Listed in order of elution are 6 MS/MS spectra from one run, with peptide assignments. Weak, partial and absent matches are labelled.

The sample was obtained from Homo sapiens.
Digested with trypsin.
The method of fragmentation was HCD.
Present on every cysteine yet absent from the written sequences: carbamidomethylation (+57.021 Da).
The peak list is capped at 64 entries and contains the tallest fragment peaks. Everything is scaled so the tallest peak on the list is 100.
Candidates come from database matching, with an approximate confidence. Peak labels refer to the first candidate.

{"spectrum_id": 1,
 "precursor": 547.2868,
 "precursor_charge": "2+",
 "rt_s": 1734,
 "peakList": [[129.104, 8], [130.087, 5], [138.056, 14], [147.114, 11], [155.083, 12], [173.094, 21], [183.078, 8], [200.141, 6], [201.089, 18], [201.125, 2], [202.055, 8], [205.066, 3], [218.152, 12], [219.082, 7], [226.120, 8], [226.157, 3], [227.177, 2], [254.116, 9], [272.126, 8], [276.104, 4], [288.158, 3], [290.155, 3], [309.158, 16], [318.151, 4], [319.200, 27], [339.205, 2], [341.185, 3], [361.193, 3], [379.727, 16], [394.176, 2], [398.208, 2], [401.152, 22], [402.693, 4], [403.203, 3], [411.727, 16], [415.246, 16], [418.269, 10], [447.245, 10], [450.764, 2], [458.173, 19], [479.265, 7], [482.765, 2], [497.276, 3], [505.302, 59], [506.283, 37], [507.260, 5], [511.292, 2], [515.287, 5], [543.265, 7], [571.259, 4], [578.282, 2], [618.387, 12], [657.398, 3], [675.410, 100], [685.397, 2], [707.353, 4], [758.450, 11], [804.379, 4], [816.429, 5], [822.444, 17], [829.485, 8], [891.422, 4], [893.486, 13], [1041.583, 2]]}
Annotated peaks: 147.114 y1 +K, 218.152 y2 +A, 319.200 y3 +T, 418.269 y4 +V, 505.302 y5 +S, 618.387 y6 +I, 675.410 y7 +G, 822.444 y8 +M[+15.9949], 411.727 y8++, 893.486 y9 +A, 447.245 y9++, 482.765 y10++ +A, 201.089 b2 +EA, 272.126 b3 +A, 129.104 y1-H2O, 130.087 y1-NH3, 200.141 y2-H2O, 201.125 y2-NH3, 657.398 y7-H2O, 758.450 y8-CH4SO, 379.727 y8-CH4SO++, 829.485 y9-CH4SO, 415.246 y9-CH4SO++, 450.764 y10-CH4SO++, 183.078 b2-H2O, 254.116 b3-H2O, 401.152 b4-H2O, 458.173 b5-H2O, 571.259 b6-H2O, 173.094 a2, 515.287 prec-CH4SO++, 205.066 internal M[+15.9949]G, 219.082 internal AM[+15.9949], 276.104 internal AM[+15.9949]G, 288.158 internal SVT, 318.151 internal M[+15.9949]GI
Possible peptides: {"EAAM[+15.9949]GISVTAK": "very high"}
Explained intensity: 75%
Cleavages seen: 10 of 10
Protein match: Kelch domain-containing protein 8A (KLHDC8A, Q8IYD2)

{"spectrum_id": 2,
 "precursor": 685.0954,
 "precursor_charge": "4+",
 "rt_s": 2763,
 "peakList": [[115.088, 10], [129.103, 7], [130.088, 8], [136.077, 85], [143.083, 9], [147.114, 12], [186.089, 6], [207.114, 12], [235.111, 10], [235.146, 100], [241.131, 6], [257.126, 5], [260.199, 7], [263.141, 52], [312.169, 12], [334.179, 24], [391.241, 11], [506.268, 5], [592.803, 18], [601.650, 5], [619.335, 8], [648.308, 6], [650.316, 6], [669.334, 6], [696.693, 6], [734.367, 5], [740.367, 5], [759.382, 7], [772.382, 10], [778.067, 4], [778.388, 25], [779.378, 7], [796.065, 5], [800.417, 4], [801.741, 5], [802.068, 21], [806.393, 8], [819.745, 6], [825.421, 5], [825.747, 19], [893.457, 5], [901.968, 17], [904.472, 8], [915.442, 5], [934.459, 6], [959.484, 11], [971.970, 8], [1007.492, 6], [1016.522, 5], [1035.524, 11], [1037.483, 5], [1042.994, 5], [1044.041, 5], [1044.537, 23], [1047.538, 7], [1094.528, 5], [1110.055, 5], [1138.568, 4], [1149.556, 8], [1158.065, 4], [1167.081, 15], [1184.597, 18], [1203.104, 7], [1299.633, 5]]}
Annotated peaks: 147.114 y1 +K, 260.199 y2 +L, 391.241 y3 +M, 506.268 y4 +D, 669.334 y5 +Y, 806.393 y6 +H, 934.459 y7 +Q, 1047.538 y8 +L, 1184.597 y9 +H, 592.803 y9++, 1299.633 y10 +N[+0.9840], 650.316 y10++, 901.968 y14++, 601.650 y14+++, 959.484 y15++ +D, 1044.537 y17++ +GL, 696.693 y17+++, 1110.055 y18++ +M, 740.367 y18+++, 1138.568 y19++ +G, 759.382 y19+++, 1167.081 y20++ +G, 778.388 y20+++, 802.068 y21+++ +A, 825.747 y22+++ +A, 263.141 b2 +VY, 334.179 b3 +A, 129.103 y1-H2O, 130.088 y1-NH3, 1035.524 y17-H2O++, 1158.065 y20-H2O++, 893.457 b17-H2O++, 235.146 a2, 115.088 internal AA-CO, 143.083 internal AA, 186.089 internal AGG, 207.114 internal YA-CO, 235.111 internal YA, 257.126 internal AAGG, 136.077 Y immonium
Possible peptides: {"VYAAGGMGLDLRPHN[+0.9840]HLQHYDMLK": "very high"}
Explained intensity: 80%
Cleavages seen: 18 of 23
Protein match: Kelch domain-containing protein 8A (KLHDC8A, Q8IYD2)

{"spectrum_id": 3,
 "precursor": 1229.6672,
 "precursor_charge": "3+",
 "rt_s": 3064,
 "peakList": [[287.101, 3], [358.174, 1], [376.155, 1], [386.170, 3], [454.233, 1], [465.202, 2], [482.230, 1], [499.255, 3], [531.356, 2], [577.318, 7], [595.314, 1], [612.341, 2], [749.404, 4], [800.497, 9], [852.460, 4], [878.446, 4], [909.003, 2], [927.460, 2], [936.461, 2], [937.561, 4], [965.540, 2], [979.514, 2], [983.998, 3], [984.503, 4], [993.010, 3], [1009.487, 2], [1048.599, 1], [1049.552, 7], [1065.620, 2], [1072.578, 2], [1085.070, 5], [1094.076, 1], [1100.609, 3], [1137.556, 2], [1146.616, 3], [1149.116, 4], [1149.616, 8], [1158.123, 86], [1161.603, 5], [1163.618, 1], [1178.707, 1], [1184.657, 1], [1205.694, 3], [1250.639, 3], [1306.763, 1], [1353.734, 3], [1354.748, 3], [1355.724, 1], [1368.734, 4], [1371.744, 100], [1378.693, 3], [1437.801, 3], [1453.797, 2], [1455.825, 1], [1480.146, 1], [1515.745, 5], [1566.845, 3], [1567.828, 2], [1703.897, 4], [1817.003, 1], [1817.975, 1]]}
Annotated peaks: 531.356 y5, 800.497 y8 +PTA, 937.561 y9 +H, 1065.620 y10 +Q, 1178.707 y11 +I, 1306.763 y12 +Q, 1437.801 y13 +M, 1566.845 y14 +E, 1703.897 y15 +H, 852.460 y15++, 1817.003 y16 +L, 909.003 y16++, 965.540 y17++ +L, 1100.609 y20++ +GNV, 1158.123 y21++ +D, 1048.599 y10-NH3, 1149.116 y21-H2O++, 1149.616 y21-NH3++, 1354.748 b13-H2O, 1355.724 b13-NH3, 287.101 internal DGN, 386.170 internal DGNV
Possible peptides: {"[+42.0106]-M[+15.9949]LVSGAGDIKLTKDGNVLLHEMQIQHPTASLIAK": "high"}
Explained intensity: 43%
Cleavages seen: 13 of 33
Protein match: T-complex protein 1 subunit zeta (CCT6A, P40227)

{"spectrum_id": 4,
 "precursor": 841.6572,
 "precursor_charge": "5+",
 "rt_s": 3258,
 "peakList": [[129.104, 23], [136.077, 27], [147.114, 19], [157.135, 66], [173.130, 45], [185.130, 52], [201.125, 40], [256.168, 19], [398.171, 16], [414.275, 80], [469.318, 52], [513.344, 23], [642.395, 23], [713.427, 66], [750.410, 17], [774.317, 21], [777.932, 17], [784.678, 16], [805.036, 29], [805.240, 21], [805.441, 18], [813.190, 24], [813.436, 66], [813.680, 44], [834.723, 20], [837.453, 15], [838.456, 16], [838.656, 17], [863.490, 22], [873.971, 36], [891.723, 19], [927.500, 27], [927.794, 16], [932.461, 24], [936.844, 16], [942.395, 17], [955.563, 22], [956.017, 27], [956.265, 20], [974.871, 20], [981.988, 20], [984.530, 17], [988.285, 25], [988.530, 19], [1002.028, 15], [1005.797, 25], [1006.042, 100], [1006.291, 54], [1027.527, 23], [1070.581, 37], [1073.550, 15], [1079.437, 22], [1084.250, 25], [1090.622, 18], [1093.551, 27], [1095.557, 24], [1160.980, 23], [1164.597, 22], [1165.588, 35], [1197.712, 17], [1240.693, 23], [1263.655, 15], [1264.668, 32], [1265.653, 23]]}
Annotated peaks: 147.114 y1 +K, 414.275 y4 +PAV, 513.344 y5 +V, 713.427 y7 +AE, 955.563 y9 +IE, 1070.581 y10 +D, 1240.693 y12 +GL, 936.844 y26+++, 185.130 b2 +AL, 256.168 b3 +A, 129.104 y1-H2O, 1265.653 b13-H2O, 157.135 a2, 136.077 Y immonium
Possible peptides: {"ALAENSGVKANEVISKLYAVHQEGNKNVGLDIEAEVPAVK": "high"}
Explained intensity: 27%
Cleavages seen: 10 of 39
Protein match: T-complex protein 1 subunit theta (CCT8, P50990)

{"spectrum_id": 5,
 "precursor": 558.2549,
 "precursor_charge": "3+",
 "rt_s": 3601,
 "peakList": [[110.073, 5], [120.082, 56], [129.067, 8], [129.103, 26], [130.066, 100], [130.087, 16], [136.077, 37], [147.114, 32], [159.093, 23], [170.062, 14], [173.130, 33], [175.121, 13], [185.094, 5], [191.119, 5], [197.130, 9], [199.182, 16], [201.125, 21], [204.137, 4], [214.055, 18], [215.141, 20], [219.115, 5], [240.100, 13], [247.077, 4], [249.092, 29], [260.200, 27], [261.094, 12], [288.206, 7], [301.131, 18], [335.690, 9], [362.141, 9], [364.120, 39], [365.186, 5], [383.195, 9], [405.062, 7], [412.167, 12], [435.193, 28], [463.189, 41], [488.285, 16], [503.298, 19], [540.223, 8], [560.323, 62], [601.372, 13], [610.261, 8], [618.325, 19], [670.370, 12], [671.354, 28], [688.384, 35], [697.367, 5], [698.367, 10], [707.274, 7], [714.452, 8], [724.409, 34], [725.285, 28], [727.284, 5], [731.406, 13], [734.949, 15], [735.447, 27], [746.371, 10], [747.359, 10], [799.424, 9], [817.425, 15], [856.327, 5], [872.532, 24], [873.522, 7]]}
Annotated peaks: 147.114 y1 +K, 260.200 y2 +L, 503.298 y4 +GW, 560.323 y5 +G, 688.384 y6 +Q, 817.425 y7 +E, 249.092 b2 +TM[+15.9949], 364.120 b3 +D, 463.189 b4 +V, 610.261 b5 +F, 725.285 b6 +D, 856.327 b7 +M, 129.103 y1-H2O, 130.087 y1-NH3, 671.354 y6-NH3, 799.424 y7-H2O, 185.094 b2-CH4SO, 707.274 b6-H2O, 435.193 a4, 247.077 internal DM, 261.094 internal ME, 301.131 internal GGW, 362.141 internal M[+15.9949]DV, 120.082 F immonium, 159.093 W immonium
Possible peptides: {"TM[+15.9949]DVFDMEQGGWLK": "very high"}
Explained intensity: 49%
Cleavages seen: 11 of 13
Protein match: Kelch domain-containing protein 8A (KLHDC8A, Q8IYD2)

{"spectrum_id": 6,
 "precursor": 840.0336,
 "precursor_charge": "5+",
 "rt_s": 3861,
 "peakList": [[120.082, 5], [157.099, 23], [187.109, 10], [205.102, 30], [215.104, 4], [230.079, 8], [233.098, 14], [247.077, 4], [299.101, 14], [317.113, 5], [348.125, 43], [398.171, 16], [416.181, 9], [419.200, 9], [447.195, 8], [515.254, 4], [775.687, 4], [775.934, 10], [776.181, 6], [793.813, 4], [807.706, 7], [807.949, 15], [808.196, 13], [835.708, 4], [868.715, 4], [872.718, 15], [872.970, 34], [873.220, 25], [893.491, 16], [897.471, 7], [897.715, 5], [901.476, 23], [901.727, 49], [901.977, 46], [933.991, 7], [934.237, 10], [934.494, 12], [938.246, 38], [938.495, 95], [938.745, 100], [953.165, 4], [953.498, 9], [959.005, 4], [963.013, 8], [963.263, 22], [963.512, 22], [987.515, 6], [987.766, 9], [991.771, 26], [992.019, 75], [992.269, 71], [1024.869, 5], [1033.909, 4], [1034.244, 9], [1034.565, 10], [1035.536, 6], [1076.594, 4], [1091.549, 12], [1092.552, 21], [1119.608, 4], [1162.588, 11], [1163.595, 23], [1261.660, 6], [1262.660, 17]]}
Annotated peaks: 893.491 y9, 1033.909 y27+++, 1076.594 y28+++ +Q, 1119.608 y29+++ +E, 233.098 b2 +TM, 348.125 b3 +D, 447.195 b4 +V, 205.102 a2, 419.200 a4, 120.082 F immonium, 1034.244 y27+++ isotope
Possible peptides: {"TMDVFDMEQGGWLKMERSFFLKKRRADFVAGSLSGR": "low"}